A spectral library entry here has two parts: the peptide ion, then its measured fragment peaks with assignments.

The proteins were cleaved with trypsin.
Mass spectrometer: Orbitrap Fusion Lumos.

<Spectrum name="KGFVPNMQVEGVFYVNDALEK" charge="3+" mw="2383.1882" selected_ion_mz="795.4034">
<m_z>1383.680 1287.684 1286.657 1254.627 1188.581 1187.591 1098.544 1001.518 951.475 902.451 885.423 788.413 774.394 699.309 689.344 643.353 615.346 575.305 558.329 550.264 530.332 520.275 502.268 500.282 483.190 482.271 472.289 471.199 460.274 445.244 443.210 437.181 432.260 417.249 414.194 389.238 374.207 352.186 343.141 339.202 314.206 311.137 301.114 297.107 283.144 282.180 277.155 276.155 274.118 258.144 249.160 246.124 235.143 227.175 212.102 199.179 178.211 169.097 159.091 147.112 136.075 129.102 120.081 104.052</m_z>
<abundance>7 8 7 14 23 11 40 12 44 36 6 43 13 8 26 19 7 10 9 6 8 100 9 5 6 10 6 11 12 28 5 10 31 8 6 11 7 15 5 11 9 7 9 18 13 34 9 6 25 7 6 9 6 8 7 7 7 23 9 5 19 9 28 5</abundance>
<ion>"y(12)" "" "b(12)" "y(11)" "" "b(11)" "y(9)" "b(9)" "y(8)" "b(8)" "b(8)-NH3" "y(7)" "b(7)" "internal PNMQVE" "y(6)" "b(6)" "" "y(5)" "" "" "" "" "" "" "" "" "" "internal PNMQ" "y(4)" "" "" "" "b(4)" "" "internal QVEG" "y(3)" "" "" "internal PNM" "" "" "internal FY" "internal NDA" "" "internal FY-CO" "" "" "y(2)" "" "y(2)-H2O" "" "" "" "" "internal PN" "" "" "b(2)-NH3" "" "y(1)" "Imm-Y" "y(1)-H2O" "Imm-F" "Imm-M"</ion>
</Spectrum>
Conf.: 0.99